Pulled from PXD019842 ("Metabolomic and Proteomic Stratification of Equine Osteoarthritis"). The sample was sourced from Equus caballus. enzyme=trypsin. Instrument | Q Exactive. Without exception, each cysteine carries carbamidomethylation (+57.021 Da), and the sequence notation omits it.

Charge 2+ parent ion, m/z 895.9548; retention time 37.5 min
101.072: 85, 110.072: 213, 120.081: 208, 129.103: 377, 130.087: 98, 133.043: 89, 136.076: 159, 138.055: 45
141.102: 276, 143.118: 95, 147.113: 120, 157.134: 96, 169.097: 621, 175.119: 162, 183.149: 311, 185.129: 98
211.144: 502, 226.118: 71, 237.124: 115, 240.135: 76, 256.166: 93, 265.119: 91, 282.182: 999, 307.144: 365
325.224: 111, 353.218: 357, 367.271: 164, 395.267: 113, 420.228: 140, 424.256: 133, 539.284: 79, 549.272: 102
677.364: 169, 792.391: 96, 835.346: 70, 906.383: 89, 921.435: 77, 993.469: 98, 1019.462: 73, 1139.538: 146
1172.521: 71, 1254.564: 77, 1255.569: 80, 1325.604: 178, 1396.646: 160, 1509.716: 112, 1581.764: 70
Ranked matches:
- LPALAADFAEDKEICK: 0.99
PTMs: only the fixed ones
Chemical formula: C79H127N19O26S
Calculated mass: 1789.8920 Da
Precursor error: +1.7 ppm
Bond coverage: 13 of 15
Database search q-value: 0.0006
Source protein: Albumin (ALB, P35747)
Position in protein: 325-340
Taxon: Equus caballus
Termini: one end was not made by the enzyme
Stretches of unproven order: L1-P2, F8-A9
Peaks accounted for:
120.081 immonium F
129.103 y1-H2O
130.087 y1-NH3
133.043 immonium C(cam)
141.102 int PA-CO
147.113 y1
157.134 int AL-CO
169.097 int PA
183.149 a2
185.129 int AL
211.144 b2
256.166 int ALA
282.182 b3
307.144 y2
353.218 int PALA
367.271 a4
395.267 b4
420.228 y3
424.256 int PALAA
539.284 int PALAAD
549.272 y4
677.364 y5
792.391 y6
921.435 y7
1139.538 y9
1254.564 y10
1255.569 y10+i
1325.604 y11
1396.646 y12
1509.716 y13